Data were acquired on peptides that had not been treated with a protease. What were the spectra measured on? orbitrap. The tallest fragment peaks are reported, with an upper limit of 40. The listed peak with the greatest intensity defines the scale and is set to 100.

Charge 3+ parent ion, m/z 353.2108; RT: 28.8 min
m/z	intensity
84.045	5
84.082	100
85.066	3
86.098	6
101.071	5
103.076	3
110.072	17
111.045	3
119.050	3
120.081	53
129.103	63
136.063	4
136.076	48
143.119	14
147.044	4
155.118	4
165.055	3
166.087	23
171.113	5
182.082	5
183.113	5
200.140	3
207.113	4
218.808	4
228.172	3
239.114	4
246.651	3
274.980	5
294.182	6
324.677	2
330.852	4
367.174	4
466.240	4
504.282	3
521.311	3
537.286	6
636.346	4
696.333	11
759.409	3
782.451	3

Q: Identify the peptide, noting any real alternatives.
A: KAVTHQVKF (very high, 99%)

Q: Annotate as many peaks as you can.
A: 84.05 = immonium Q-NH3; 84.08 = immonium K-NH3; 101.07 = immonium Q; 110.07 = immonium H; 120.08 = immonium F; 166.09 = y1; 183.11 = b2-NH3; 200.14 = b2; 294.18 = y2; 324.68 = b6-NH3++; 367.17 = THQ internal; 466.24 = VTHQ internal; 504.28 = y4-NH3; 521.31 = y4; 759.41 = y6

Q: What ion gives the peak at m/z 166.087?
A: The ion at m/z 166.087 is y1, corresponding to the last residue (F), charge 1+.

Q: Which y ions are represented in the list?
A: y1, y2, y4 and y6.